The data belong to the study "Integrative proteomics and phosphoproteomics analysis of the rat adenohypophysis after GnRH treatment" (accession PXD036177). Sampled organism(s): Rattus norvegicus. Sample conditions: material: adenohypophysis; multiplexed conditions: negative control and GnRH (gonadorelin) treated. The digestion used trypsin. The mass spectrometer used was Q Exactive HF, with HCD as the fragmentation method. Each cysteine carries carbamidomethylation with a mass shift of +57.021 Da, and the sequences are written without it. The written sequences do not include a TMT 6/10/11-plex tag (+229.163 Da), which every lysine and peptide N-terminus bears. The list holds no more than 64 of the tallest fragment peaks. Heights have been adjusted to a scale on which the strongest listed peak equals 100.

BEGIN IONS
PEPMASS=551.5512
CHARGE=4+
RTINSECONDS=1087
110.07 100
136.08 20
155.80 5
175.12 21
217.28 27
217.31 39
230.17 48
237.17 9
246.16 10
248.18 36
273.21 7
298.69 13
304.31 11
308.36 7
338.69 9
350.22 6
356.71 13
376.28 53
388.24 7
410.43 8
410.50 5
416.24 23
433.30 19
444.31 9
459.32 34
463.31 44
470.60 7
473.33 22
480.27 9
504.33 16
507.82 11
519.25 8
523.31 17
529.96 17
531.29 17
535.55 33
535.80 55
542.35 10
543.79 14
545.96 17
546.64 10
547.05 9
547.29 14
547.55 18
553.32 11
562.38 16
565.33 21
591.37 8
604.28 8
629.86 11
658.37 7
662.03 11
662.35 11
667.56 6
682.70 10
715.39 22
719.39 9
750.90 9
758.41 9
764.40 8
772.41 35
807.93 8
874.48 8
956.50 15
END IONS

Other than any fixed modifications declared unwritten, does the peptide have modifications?
Yes, the peptide has oxidation on M12.

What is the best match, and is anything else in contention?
{"ADQLKDEGNNHM(+15.99)K": "99%"}

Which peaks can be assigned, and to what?
376.28 y1, 523.31 y2, 416.24 b2, 507.82 b5(2+), 565.33 b6(2+), 629.86 b7(2+), 658.37 b8(2+), 715.39 b9(2+), 772.41 b10(2+), 459.32 y2-64, 273.21 a1, 388.24 a2, 535.55 p-64(4+), 547.05 p-18(4+), 547.29 p-17(4+), 110.07 imm(H), 230.17 cleaved tag, 535.80 p-64(4+) 13C

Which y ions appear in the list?
y1 and y2.